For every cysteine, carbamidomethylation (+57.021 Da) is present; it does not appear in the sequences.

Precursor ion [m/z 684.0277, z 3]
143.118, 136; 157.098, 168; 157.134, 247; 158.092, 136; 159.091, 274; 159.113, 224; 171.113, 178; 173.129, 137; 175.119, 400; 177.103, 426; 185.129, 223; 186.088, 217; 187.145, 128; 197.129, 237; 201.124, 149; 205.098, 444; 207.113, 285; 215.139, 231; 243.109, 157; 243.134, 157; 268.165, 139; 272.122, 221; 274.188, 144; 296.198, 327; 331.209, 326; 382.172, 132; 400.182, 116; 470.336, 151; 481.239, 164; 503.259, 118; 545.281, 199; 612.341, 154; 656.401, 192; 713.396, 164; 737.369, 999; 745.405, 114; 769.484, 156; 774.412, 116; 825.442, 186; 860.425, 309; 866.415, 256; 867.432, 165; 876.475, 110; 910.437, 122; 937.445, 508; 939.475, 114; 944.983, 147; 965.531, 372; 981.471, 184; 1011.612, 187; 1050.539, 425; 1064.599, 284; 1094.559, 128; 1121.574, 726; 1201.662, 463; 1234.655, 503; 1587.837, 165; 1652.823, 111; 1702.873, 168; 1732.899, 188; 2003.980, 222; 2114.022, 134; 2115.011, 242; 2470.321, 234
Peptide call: GFLPSGGTVLALAEPHGDGVR
Estimated confidence: near certain, 99%
PTMs: none
Elemental formula: C91H144N26O28
Monoisotopic mass: 2049.0643 Da
Precursor error: -1.5 ppm
Bond coverage: 12 of 20
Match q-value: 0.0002
From protein: biotin carboxylase (accA2, A0ABY3Z7D3)
Identified fragments: 175.119 -> y1, 274.188 -> y2, 331.209 -> y3, 503.259 -> y5, 737.369 -> y7, 866.415 -> y8, 937.445 -> y9, 1050.539 -> y10, 1121.574 -> y11, 1234.655 -> y12, 1732.899 -> y18, 205.098 -> b2, 774.412 -> b16 2+, 158.092 -> y1-NH3, 177.103 -> a2, 272.122 -> internal-DGV, 400.182 -> internal-PSGGT

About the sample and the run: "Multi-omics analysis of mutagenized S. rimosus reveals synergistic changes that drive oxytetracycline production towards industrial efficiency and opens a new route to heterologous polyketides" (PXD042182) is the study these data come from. The biological material was derived from Streptomyces rimosus subsp. rimosus. Experimental condition: material: cells. The proteins were cleaved with trypsin. The peptides were measured on Q Exactive HF. Fragment m/z values are singly charged equivalents where a charge could be assigned, and as recorded otherwise.